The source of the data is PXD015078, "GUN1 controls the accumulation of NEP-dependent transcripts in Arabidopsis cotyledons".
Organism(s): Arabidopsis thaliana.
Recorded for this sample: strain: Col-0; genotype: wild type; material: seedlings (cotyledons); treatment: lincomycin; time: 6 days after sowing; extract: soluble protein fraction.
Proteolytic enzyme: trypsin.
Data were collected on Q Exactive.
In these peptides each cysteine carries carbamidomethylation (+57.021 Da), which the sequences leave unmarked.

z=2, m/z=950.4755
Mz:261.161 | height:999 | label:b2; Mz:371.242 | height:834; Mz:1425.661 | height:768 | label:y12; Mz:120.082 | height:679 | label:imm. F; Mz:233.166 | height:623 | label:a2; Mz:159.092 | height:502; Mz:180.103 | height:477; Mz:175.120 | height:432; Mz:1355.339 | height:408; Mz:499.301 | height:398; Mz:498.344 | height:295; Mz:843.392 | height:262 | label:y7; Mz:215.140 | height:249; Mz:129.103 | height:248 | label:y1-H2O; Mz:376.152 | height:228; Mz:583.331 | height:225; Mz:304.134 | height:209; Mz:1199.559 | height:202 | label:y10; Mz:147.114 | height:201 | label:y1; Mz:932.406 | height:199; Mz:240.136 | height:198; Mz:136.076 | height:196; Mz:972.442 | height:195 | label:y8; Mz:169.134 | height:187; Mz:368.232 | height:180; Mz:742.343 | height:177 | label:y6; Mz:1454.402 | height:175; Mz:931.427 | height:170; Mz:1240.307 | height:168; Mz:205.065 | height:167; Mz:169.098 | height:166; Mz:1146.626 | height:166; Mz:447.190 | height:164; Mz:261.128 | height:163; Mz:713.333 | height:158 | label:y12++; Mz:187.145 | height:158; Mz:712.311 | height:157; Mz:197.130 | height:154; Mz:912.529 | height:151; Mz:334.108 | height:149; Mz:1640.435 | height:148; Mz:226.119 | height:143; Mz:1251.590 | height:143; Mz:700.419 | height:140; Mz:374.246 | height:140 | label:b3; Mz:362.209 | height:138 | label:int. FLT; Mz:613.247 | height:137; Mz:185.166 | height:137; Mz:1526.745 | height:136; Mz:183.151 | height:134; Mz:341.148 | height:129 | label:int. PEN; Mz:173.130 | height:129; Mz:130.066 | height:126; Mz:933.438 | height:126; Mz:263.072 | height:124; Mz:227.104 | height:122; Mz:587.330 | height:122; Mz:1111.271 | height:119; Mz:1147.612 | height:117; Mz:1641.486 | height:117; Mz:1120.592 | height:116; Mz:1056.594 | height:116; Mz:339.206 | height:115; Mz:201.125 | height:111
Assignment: IFLTPENLETGFEFDK
Est. probability: 0.99
Mods: none
Intensity explained: 33%
Cleavages seen: 8 of 15
Order not fixed by the main ion series: I1-F2, P5-E6, N7-L8, G11-D15